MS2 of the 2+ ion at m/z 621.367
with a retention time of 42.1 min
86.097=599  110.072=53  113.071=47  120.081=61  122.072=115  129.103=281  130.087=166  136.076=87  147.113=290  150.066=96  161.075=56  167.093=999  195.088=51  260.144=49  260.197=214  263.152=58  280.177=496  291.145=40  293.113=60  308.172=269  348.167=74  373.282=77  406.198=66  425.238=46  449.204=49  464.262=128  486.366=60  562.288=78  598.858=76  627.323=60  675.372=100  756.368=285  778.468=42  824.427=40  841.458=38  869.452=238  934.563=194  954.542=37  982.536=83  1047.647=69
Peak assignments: immonium L/I at 86.097 | immonium H at 110.072 | y_1-18 at 129.103 | y_1-17 at 130.087 | immonium Y at 136.076 | y_1 at 147.113 | a_1 at 167.093 | b_1 at 195.088 | y_2 at 260.197 | a_2 at 280.177 | internal-YE at 293.113 | b_2 at 308.172 | y_3 at 373.282 | internal-YEL at 406.198 | internal-GVYE at 449.204 | b_4 at 464.262 | y_4 at 486.366 | b_5 at 627.323 | b_6 at 756.368 | y_6 at 778.468 | a_7 at 841.458 | b_7 at 869.452 | y_8 at 934.563 | a_8 at 954.542 | b_8 at 982.536 | y_9 at 1047.647
Putative IDs:
- [+57.0215]-HLGVYELLLK (weak)
- H[+57.0215]LGVYELLLK (weak)
Localization is not certain.
Neutral mass: 1240.719 Da

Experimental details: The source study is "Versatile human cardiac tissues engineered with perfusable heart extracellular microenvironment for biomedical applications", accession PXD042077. Organism: Sus scrofa domesticus. Experimental condition: material: decellularized heart extracellular matrix hydrogel. Peptides were generated by digestion with trypsin. Instrument used: Q Exactive HF. Fragmentation used: HCD.